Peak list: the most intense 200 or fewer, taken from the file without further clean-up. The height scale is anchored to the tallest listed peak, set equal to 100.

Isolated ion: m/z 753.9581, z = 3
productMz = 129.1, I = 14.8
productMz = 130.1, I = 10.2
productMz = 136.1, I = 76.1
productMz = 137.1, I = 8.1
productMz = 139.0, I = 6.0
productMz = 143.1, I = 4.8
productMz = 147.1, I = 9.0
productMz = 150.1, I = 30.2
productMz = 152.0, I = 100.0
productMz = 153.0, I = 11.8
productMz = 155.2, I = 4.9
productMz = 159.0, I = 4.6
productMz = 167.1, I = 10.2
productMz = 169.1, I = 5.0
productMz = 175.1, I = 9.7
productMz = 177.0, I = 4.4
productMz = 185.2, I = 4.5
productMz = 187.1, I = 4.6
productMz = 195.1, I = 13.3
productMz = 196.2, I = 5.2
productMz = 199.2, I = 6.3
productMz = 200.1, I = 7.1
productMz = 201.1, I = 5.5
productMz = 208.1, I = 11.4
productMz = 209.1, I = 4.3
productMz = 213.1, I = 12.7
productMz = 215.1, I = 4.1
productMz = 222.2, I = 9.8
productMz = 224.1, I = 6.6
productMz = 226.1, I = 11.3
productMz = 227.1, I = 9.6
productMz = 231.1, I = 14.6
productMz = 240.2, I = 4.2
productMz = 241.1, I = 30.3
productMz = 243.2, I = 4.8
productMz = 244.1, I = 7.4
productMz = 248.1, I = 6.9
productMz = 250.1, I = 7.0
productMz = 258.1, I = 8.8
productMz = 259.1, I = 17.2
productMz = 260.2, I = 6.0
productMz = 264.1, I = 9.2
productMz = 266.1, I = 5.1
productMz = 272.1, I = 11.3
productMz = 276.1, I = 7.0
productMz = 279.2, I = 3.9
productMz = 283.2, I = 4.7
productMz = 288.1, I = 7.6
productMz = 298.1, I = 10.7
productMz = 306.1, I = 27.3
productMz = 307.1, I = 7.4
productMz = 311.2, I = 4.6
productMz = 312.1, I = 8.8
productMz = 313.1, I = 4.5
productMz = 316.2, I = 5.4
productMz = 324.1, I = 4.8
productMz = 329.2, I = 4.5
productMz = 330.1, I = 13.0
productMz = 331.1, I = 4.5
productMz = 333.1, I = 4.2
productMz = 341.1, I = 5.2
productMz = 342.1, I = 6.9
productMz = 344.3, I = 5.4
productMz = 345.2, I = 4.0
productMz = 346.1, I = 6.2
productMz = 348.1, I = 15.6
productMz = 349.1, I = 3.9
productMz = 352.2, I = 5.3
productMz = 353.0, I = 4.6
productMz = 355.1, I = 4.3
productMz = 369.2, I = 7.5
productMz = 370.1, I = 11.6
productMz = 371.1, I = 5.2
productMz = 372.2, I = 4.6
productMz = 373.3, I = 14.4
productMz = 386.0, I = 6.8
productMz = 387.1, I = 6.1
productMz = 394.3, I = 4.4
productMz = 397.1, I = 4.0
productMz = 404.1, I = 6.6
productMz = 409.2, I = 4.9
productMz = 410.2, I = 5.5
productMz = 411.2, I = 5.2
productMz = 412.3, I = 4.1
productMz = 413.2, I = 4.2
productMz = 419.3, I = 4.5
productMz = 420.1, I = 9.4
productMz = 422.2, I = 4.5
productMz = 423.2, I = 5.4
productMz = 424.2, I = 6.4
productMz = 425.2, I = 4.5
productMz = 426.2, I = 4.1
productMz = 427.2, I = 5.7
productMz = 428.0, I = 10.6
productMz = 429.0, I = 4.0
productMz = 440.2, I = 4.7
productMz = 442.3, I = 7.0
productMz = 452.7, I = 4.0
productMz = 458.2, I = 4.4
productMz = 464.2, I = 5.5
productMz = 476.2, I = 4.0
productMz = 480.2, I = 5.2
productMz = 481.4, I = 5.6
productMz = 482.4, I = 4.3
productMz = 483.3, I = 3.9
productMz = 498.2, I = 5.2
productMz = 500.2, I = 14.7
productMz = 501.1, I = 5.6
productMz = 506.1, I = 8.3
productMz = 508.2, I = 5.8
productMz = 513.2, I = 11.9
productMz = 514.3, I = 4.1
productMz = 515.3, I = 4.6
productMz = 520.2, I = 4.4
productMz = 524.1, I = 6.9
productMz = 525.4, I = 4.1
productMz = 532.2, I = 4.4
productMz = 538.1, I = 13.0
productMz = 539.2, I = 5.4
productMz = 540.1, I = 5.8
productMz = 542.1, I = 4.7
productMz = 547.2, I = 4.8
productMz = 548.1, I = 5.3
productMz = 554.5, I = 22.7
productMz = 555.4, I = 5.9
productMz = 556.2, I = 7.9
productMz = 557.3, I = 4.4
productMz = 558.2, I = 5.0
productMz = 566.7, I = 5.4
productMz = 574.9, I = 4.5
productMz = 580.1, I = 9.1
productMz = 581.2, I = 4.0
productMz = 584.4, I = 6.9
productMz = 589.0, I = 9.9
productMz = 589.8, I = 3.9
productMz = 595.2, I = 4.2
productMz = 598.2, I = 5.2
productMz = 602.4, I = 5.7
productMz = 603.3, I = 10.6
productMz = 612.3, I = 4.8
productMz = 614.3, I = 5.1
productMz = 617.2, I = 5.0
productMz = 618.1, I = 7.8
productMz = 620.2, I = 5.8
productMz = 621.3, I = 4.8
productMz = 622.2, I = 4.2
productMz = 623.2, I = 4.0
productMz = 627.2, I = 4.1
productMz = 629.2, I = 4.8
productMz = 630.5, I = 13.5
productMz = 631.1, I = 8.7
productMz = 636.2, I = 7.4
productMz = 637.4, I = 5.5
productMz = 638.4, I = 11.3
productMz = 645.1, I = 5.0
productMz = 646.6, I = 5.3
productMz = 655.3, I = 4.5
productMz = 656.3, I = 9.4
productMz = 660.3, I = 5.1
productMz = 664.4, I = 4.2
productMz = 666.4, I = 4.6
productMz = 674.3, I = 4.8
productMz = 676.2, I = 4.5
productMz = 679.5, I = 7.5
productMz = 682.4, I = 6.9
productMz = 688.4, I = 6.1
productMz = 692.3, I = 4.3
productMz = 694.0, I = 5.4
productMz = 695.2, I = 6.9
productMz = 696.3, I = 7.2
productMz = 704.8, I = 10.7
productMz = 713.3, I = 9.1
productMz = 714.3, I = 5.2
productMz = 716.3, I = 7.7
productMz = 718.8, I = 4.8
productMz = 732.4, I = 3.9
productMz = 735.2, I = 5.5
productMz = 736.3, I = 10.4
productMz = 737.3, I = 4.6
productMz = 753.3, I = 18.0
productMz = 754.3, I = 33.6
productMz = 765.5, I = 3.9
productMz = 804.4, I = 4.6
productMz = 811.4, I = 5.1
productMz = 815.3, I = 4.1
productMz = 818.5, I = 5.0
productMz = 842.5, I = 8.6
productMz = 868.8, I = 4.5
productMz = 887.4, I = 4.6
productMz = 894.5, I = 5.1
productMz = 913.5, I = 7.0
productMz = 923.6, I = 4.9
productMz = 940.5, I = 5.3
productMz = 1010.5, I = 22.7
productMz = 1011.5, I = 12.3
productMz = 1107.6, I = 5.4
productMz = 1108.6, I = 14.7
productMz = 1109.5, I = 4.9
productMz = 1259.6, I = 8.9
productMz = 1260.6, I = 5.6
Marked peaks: 147.1 (y1 +K); 373.3 (y3 +PE); 682.4 (y6 +AAS(+79.97)); 811.4 (y7 +E); 1108.6 (y10 +PAE); 603.3 (y11^2 +P); 259.1 (b2 +EE); 129.1 (y1-H2O); 258.1 (y2-H2O); 442.3 (y4-H3PO4); 513.2 (y5-H3PO4); 584.4 (y6-H3PO4); 713.3 (y7-H3PO4); 842.5 (y8-H3PO4); 913.5 (y9-H3PO4); 1010.5 (y10-H3PO4); 241.1 (b2-H2O); 370.1 (b3-H2O); 231.1 (a2); 506.1 (y10-H3PO4^2 or y9^2); 554.5 (y11-H3PO4^2 or y10^2); 514.3 (y5-H3PO4+i); 714.3 (y7-H3PO4+i); 1109.5 (y10+i)
Best hit: EEEEGAAATS(+79.97)PPAEEAAS(+79.97)PEK
Reliability: 0.85
Alternative assignments: EEEEGAAAT(+79.97)SPPAEEAAS(+79.97)PEK (confidence 0.15)
Elemental formula: C86H136N22O45P2 | Intensity explained: 17% | Cleavages seen: 7 of 20 | Protein match: Neurofilament heavy polypeptide (Nefh, P19246) | Residues: 491-511 | Measured neutral mass: 2258.852 Da | Order taken from the database: E3-S10, P12-E14, A16-S18, P19-E20

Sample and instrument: The origin of the sample is Mus musculus. Measurements were performed with Orbitrap Fusion Lumos as the instrument. The fragment scans are low resolution (about ±0.5 m/z).